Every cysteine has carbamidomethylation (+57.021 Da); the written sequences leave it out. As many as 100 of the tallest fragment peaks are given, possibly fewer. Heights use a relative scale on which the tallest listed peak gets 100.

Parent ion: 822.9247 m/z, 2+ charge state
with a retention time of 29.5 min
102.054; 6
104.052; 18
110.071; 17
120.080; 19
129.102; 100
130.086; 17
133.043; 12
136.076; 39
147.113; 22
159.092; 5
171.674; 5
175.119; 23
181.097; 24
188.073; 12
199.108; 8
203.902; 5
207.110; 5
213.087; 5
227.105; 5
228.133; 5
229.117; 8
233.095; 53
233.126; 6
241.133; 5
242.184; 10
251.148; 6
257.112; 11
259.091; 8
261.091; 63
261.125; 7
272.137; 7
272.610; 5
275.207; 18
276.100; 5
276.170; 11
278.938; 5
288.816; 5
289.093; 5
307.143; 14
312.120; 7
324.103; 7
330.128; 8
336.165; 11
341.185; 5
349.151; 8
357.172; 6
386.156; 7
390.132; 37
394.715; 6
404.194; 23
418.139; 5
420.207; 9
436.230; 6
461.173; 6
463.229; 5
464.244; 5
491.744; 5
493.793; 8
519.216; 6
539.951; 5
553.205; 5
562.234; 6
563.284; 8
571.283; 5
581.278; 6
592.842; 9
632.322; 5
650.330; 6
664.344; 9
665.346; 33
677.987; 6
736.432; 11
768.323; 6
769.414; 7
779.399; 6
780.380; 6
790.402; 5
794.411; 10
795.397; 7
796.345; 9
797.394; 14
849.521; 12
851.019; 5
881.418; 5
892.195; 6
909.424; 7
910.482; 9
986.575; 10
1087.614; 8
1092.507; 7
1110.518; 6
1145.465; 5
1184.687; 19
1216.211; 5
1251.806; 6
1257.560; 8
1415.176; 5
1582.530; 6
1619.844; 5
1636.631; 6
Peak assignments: 147.11 -> y1 +K | 275.21 -> y2 +K | 736.43 -> y6 | 849.52 -> y7 +L | 986.58 -> y8 +H | 493.79 -> y8++ | 1087.61 -> y9 +T | 1184.69 -> y10 +P | 592.84 -> y10++ | 261.09 -> b2 +ME | 390.13 -> b3 +E | 461.17 -> b4 +A | 909.42 -> b8 | 1257.56 -> b11 +NSF | 129.10 -> y1-H2O | 130.09 -> y1-NH3 | 233.10 -> a2 | 881.42 -> a8 | 312.12 -> int(EEA-H2O) | 330.13 -> int(EEA) | 336.17 -> int(PTH) | 349.15 -> int(NSF) | 650.33 -> int(PTHLNS) | 102.05 -> Imm-E | 104.05 -> Imm-M | 110.07 -> Imm-H | 120.08 -> Imm-F
Candidate peptides:
  MEEAPTHLNSFLKK (high)
Calculated monoisotopic mass: 1643.8341 Da; Explained intensity: 46%; Residues whose order the peaks leave open: M1-E2, N9-F11

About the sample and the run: Acquired with HCD fragmentation. These are synthetic peptides, not a digest.